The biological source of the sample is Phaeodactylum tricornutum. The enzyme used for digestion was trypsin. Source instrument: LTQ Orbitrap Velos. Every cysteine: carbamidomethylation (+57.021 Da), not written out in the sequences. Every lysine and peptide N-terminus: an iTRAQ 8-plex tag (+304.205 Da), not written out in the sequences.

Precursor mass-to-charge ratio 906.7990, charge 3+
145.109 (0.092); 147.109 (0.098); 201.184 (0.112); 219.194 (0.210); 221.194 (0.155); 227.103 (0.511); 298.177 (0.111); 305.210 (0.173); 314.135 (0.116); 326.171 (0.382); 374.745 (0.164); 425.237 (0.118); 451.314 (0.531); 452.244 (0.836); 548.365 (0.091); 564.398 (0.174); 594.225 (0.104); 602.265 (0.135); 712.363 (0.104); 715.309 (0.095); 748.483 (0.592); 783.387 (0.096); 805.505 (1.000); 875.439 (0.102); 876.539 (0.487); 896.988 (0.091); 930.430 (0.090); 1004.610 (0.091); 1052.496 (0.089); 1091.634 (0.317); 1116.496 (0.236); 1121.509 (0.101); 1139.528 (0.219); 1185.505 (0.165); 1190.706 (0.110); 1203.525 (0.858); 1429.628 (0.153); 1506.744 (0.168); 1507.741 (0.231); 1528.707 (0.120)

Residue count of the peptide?
A total of 20 residues.

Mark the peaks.
* 451.314 = y1 +K
* 564.398 = y2 +L
* 748.483 = y4 +PS
* 374.745 = y4(2+)
* 805.505 = y5 +G
* 876.539 = y6 +A
* 1004.610 = y7 +Q
* 1091.634 = y8 +S
* 1190.706 = y9 +V
* 452.244 = b1 +M[+15.9949]
* 712.363 = b3 +PY
* 783.387 = b4 +A
* 930.430 = b5 +M[+15.9949]
* 1116.496 = b7 +DA
* 1203.525 = b8 +S
* 1429.628 = b10 +PE
* 1528.707 = b11 +V
* 1052.496 = b7-64
* 1139.528 = b8-64
* 1185.505 = b8-18
* 227.103 = internal PE
* 298.177 = internal PSL
* 314.135 = internal SPE
* 326.171 = internal PEV
* 425.237 = internal PEVV
* 305.210 = intact tag

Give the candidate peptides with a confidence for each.
* M[+15.9949]PYAM[+15.9949]DASPEVVSQAGPSLK 99%

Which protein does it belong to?
Bacterial surface antigen (D15) domain-containing protein (PTTT1_LOCUS23348, A0A8J9S763), residues 33 to 52.

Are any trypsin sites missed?
No missed cleavages.

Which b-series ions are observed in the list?
b1, b3, b4, b5, b7, b8, b10 and b11.

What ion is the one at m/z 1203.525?
m/z 1203.525 corresponds to b8, i.e. the first 8 residues (MPYAMDAS), charge 1+.